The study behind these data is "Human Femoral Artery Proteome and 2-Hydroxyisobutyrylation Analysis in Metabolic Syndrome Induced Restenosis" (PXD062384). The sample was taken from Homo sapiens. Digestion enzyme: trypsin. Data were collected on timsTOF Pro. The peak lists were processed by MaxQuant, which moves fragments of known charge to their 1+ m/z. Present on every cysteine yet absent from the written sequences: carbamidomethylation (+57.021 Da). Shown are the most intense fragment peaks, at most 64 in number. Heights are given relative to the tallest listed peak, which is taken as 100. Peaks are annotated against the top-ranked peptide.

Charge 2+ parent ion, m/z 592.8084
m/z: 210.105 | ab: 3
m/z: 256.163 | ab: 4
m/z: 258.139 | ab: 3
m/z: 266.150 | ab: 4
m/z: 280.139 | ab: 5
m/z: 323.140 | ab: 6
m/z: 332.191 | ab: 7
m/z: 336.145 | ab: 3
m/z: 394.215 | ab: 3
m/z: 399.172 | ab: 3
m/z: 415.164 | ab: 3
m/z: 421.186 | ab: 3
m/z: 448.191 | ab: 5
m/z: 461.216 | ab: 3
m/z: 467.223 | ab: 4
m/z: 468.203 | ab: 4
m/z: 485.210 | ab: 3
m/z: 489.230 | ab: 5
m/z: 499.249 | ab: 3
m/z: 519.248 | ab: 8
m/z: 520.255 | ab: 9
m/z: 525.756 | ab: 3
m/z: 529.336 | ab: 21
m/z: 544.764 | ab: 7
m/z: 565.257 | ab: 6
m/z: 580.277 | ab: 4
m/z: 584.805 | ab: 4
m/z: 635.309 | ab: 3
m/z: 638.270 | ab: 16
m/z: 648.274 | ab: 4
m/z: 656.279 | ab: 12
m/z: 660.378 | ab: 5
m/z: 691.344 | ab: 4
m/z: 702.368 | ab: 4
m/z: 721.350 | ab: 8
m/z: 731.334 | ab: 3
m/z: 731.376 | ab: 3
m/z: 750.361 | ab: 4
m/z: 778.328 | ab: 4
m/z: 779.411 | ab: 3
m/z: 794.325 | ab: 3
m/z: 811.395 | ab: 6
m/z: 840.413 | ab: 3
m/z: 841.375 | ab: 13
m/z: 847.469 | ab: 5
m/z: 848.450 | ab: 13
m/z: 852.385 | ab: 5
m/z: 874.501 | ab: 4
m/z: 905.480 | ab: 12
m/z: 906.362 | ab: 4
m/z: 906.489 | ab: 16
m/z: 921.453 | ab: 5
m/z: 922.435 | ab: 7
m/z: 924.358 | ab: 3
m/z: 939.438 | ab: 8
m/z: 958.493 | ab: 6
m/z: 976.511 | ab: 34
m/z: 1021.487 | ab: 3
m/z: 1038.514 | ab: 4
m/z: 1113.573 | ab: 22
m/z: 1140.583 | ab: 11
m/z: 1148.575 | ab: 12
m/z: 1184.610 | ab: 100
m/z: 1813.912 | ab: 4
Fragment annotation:
529.336,y5
660.378,y6
848.450,y8
905.480,y9
976.511,y10
1113.573,y11
280.139,b3
656.279,b7
939.438,b10
1038.514,b11
958.493,y10-H2O
638.270,b7-H2O
461.216,b10-H2O++
1184.610,prec
Plausible peptides:
1) AHAGSTMPSVVK	99%
Calculated monoisotopic mass: 1183.6019 Da
Cleavages seen: 8 of 11
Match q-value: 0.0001
Observed mass: 1183.602 Da
Residues the ladder does not order: S5-T6, P8-V10